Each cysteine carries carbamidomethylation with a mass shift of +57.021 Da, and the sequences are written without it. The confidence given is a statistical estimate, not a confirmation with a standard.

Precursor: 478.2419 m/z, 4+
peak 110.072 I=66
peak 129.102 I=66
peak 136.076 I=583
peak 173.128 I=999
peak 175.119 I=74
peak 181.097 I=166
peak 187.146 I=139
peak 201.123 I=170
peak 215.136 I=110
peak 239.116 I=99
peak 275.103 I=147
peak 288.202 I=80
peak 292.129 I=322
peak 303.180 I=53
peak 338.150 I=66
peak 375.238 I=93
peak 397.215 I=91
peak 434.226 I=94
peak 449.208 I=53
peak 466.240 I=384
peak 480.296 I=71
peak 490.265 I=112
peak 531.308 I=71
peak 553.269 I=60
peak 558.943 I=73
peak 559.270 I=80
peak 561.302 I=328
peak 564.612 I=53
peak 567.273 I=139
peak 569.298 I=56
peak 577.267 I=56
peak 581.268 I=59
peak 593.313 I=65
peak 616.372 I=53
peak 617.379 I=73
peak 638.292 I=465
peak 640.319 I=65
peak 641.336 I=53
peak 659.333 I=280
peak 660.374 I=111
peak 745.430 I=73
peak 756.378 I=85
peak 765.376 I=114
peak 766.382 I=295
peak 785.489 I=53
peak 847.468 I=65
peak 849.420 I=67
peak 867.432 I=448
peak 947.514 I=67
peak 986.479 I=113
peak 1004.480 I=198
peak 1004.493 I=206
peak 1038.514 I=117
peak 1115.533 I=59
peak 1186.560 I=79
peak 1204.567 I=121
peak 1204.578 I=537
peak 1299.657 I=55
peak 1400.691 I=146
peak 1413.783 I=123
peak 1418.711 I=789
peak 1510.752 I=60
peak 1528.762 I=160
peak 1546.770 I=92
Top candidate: SLYQTIAEHTKGDYQR
Estimated confidence: 99%
Competing matches: none found
Modifications: none; Elemental formula: C83H128N24O28; Intensity explained: 64%; Observed mass: 1908.938 Da
Peaks accounted for: a2 at 173.128, y12 at 1418.711, Y immonium at 136.076, y5 at 638.292, y7 at 867.432, y3 at 466.240, int(YQ) at 292.129, y6 at 766.382, y11++ at 659.333, y8 at 1004.493, b2 at 201.123, y13-H2O at 1528.762, y12-H2O at 1400.691, y9++ at 567.273, y10 at 1204.567, y13-NH3++ at 765.376, y8-H2O at 986.479, int(HT) at 239.116, y7++ at 434.226, y13 at 1546.770, y10-H2O at 1186.560, y1 at 175.119, y7-H2O at 849.420, H immonium at 110.072, y4 at 581.268, y9-H2O at 1115.533, y11-H2O at 1299.657, y3-NH3 at 449.208, y2 at 303.180

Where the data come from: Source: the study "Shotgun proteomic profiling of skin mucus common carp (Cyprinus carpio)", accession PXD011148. The analysed material came from Cyprinus carpio. For digestion, trypsin was used. Instrument: TripleTOF 5600.